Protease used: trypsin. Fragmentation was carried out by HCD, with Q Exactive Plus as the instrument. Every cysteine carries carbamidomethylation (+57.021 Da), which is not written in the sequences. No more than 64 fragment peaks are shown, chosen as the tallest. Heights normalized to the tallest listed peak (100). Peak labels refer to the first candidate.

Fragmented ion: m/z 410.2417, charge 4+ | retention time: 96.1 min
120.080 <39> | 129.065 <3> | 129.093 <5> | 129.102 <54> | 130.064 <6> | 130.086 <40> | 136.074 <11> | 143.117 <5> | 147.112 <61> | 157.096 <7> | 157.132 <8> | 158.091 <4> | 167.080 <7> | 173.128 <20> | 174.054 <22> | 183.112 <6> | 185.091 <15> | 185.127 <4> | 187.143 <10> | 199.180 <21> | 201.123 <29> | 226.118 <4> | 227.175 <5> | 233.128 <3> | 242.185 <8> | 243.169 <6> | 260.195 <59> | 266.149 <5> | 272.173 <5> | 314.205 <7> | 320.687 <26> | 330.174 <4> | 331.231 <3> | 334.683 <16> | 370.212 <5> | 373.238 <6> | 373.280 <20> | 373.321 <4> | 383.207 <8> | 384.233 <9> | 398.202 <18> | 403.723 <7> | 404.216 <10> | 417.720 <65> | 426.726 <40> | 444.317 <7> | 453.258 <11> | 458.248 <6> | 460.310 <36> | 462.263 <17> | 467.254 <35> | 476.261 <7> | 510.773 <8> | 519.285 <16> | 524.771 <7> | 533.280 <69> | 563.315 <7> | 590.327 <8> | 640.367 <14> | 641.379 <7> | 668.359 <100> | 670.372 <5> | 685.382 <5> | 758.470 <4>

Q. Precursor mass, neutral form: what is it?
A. By the relation M = (m/z − 1.00728) × 4, M is 1636.938 Da.

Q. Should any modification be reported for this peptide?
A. No modifications to list.

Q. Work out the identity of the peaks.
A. y1 +K 147.11; y2 +L 260.20; y3 +I 373.28; y3 2+ 187.14; y4 +S 460.31; b4 384.23; b6 +FH 668.36; b6 2+ 334.68; b7 2+ +P 383.21; b8 2+ +S 426.73; b9 2+ +V 476.26; b10 2+ +N 533.28; y1-H2O 129.10; y1-NH3 130.09; y2-H2O 242.19; y2-NH3 243.17; b8-H2O 2+ 417.72; b9-H2O 2+ 467.25; b10-NH3 2+ 524.77; a6 640.37; int PS-CO 157.10; int PS-H2O 167.08; int LS-CO 173.13; int LS-H2O 183.11; int PS 185.09; int IL-CO 199.18; int LS 201.12; int IL 227.18; int LSI 314.21; int PSVN 398.20; imm. F 120.08

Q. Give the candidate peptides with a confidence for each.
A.
  GGIRFHPSVNLSILK: very strong

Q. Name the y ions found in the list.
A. y1, y2, y3 and y4.